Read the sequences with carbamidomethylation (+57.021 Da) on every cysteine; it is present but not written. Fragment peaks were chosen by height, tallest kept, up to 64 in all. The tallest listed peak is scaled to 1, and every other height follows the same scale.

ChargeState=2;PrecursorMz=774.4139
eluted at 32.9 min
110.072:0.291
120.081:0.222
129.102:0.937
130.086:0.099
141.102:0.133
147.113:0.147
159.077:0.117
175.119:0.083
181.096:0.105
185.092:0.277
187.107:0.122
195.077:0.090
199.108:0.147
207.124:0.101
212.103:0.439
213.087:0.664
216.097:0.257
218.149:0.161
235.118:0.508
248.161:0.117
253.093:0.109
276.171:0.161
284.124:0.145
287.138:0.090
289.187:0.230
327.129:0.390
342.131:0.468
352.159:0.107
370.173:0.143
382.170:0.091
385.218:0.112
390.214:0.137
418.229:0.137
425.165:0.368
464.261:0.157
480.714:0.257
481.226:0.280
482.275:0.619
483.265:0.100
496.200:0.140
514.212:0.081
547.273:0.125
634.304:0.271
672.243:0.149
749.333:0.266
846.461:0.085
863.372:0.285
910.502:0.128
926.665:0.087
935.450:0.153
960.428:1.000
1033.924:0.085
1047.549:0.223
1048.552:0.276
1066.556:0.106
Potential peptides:
1. SAGATIHDISLPHTK [very strong, 99%]
Mods: none
Precursor error: +1.9 ppm
Intensity explained: 32%
Cleavages seen: 9 of 14
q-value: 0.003
Protein match: Glutamyl-tRNA(Gln) amidotransferase subunit A (gatA, A0A1I7N152)
Order not fixed by the main ion series: S1-A2, T5-I6, D8-L11
Peak annotations: 129.102 y1-18; 482.275 y4; 110.072 immonium H; 1048.552 b11-18; 216.097 b3; 1047.549 y9; 464.261 y4-18; 935.450 b10-18; 147.113 y1; 370.173 b5-18; 910.502 y8; 159.077 b2; 248.161 y2; 385.218 y3; 1066.556 b11; 483.265 b6-18; 130.086 y1-17; 287.138 b4

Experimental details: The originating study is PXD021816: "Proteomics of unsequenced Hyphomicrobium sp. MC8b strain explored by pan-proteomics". In terms of species, the sample is from Hyphomicrobium sp. MC8b. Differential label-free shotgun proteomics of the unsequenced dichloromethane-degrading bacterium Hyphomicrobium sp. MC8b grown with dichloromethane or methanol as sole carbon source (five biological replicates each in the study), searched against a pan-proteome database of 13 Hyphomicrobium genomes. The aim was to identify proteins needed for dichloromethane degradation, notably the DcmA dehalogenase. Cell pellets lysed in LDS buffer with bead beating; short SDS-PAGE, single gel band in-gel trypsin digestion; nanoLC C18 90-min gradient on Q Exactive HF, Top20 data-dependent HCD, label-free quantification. Sample conditions: strain: MC8b; material: cells; medium: mineral minimal medium; time: exponential phase; genome: PRJEB40967. Protease for the digest: trypsin. Note that the instrument was Q Exactive HF.